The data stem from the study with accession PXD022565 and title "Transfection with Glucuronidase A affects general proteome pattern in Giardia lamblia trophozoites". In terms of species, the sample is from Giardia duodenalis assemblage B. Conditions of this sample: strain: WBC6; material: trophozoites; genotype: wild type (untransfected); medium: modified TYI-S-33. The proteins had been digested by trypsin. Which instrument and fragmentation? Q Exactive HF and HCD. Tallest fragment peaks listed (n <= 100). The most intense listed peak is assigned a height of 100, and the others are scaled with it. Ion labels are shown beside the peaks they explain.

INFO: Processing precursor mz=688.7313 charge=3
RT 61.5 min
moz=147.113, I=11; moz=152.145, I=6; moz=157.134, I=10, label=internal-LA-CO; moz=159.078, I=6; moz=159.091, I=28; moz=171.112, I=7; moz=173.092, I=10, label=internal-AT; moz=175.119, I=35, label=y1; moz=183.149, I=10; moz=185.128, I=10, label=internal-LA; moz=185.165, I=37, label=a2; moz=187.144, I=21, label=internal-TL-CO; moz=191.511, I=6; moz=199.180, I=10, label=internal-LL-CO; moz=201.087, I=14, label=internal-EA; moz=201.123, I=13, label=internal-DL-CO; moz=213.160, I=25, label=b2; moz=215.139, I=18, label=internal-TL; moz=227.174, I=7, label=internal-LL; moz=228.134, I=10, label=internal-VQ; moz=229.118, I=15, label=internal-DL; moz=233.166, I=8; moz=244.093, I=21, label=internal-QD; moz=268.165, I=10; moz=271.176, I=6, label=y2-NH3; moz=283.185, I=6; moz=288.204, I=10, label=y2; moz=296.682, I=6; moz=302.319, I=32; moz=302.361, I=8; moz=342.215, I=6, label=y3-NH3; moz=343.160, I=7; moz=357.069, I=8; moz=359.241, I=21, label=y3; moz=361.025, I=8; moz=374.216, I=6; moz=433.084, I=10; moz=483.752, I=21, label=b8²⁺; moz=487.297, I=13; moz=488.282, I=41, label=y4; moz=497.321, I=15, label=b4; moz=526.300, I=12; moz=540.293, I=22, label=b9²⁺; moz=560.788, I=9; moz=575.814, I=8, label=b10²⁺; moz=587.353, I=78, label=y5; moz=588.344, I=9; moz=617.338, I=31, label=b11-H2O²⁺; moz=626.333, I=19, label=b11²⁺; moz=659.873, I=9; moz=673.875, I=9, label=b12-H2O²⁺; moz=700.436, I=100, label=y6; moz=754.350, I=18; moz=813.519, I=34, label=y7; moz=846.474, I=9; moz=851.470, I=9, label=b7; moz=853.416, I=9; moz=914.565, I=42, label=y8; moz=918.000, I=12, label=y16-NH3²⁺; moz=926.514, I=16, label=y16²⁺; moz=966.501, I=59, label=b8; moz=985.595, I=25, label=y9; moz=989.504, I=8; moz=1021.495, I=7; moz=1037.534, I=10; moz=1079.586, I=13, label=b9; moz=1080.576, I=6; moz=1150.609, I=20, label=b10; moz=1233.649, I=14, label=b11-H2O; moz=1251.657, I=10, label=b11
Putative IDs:
  IVQRPEQDLATLLVEALR [99%]
Calculated mass: 2063.1739 Da | Error: -0.9 ppm | Matched intensity: 75% | Cleavages seen: 13 of 17